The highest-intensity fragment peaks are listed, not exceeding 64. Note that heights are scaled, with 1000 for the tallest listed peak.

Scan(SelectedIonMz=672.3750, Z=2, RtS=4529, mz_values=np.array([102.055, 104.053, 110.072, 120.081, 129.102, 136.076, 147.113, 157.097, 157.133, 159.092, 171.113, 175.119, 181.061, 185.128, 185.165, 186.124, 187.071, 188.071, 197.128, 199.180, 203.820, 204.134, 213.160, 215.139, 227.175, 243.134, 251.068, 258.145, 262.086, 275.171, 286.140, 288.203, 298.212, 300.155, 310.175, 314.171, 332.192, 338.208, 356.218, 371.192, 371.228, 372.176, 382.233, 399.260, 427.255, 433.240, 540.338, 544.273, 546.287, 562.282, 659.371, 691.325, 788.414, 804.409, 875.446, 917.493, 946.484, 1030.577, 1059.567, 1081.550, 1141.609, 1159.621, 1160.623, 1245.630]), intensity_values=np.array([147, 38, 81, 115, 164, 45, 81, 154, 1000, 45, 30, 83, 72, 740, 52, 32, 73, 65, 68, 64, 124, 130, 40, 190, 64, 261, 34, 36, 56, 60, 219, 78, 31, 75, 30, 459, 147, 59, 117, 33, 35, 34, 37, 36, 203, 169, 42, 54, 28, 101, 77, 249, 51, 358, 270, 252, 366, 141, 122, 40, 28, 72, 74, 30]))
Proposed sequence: AIELLLEETGAGK (prob. 99%)
Chemical formula: C59H102N14O21
Backbone bonds with an ion: 11 of 12
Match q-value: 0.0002
Observed mass: 1342.735 Da
Residues the ladder does not order: A1-I2
Peak labels: y1 (147.113), y2 (204.134), y3 (275.171), y4 (332.192), y5 (433.240), y6 (562.282), y7 (691.325), y8 (804.409), y9 (917.493), y10 (1030.577), y11 (1159.621), b2 (185.128), b3 (314.171), b4 (427.255), b5 (540.338), y1-H2O (129.102), y2-H2O (186.124), y3-NH3 (258.145), y6-H2O (544.273), y11-H2O (1141.609), a2 (157.133), a4 (399.260), int(LL-CO) (199.180), int(IE-CO) (215.139), int(LL) (227.175), int(IE) (243.134), int(IEL-H2O) (338.208), int(IEL) (356.218), int(LEE) (372.176), imm E (102.055), y11 13C (1160.623)
Likely also present: VGEIASELEELR, 2+, precursor 672.85. Ions: b2 (157.097), y1 (175.119), b3 (286.140), y2 (288.203), y4 (546.287), y5 (659.371), y6 (788.414), y7 (875.446), y8 (946.484), y9 (1059.567), y11 (1245.630)

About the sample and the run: The peptides result from digestion with trypsin. Measurements were performed with Q Exactive as the instrument.